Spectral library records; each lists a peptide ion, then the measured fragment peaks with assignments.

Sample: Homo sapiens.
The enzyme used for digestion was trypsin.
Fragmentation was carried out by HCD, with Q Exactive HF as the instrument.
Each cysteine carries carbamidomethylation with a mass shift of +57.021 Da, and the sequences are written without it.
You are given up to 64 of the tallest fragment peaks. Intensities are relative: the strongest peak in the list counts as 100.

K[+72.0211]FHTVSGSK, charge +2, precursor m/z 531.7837
213.831 10 / 213.853 6 / 216.136 7 [y2-18] / 234.145 16 [y2] / 239.114 14 [HT internal] /
273.767 5 / 276.145 5 / 285.134 13 [b4-17^2+] / 291.167 20 [y3] / 320.158 6 /
320.198 100 [a2] / 338.183 5 [HTV internal] / 348.191 20 [b2] / 349.187 29 [y7-18^2+] / 349.682 5 [y7-17^2+] /
358.192 50 [y7^2+] / 360.187 6 [y4-18] / 374.820 4 / 378.198 40 [y4] / 422.717 8 [y8-18^2+] /
431.727 10 [y8^2+] / 461.318 5 / 467.243 17 [b3-18] / 477.268 20 [y5] / 485.254 30 [b3] /
514.244 22 / 522.777 17 [precursor-18^2+] / 560.305 11 [y6-18] / 568.284 7 [b4-18] / 569.267 9 [b4-17] /
578.317 49 [y6] / 586.301 17 [b4] / 667.358 11 [b5-18] / 685.371 9 [b5] / 697.363 15 [y7-18] /
715.372 67 [y7] / 754.391 7 [b6-18] / 772.391 7 [b6] / 811.412 7 [b7-18] / 862.435 19 [y8] /
898.452 6 [b8-18]
Confidence in the match: 0.90